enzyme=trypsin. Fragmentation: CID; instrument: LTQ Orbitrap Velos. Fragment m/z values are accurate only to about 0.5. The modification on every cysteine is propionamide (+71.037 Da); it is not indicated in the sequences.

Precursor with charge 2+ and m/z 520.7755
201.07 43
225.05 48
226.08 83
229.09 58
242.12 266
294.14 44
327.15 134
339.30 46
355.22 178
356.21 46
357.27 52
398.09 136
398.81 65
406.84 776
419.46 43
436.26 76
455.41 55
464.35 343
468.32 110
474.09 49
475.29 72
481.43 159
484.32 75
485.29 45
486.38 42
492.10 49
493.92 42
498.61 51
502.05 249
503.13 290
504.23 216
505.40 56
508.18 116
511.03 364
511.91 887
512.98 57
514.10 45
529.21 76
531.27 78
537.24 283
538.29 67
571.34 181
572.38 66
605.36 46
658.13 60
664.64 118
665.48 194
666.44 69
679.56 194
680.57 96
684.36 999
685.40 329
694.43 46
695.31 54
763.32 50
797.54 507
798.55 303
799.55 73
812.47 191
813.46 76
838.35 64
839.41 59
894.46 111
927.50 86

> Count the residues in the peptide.
The peptide is 9 residues long.

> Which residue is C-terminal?
K, lysine.

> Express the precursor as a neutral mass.
The neutral mass is 1039.536 Da, from (m/z − 1.00728) × 2.

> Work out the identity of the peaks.
436.26 y_4, 537.24 y_5 +T, 684.36 y_6 +F, 812.47 y_7 +K, 406.84 y_7++, 927.50 y_8 +D, 464.35 y_8++, 229.09 b_2 +LD, 357.27 b_3 +K, 605.36 b_5 +FT, 763.32 b_7 +SA, 894.46 b_8 +M, 339.30 b_3-H2O, 201.07 a_2, 511.91 parent-H2O++, 538.29 y_5 M+1, 685.40 y_6 M+1, 813.46 y_7 M+1

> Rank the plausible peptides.
LDKFTSAMK
Est. probability: 99%

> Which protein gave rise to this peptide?
Aldehyde-alcohol dehydrogenase (adhE1, Q184F6), residues 385 to 393.

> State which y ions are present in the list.
y4, y5, y6, y7 and y8.

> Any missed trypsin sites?
1 missed, following K3.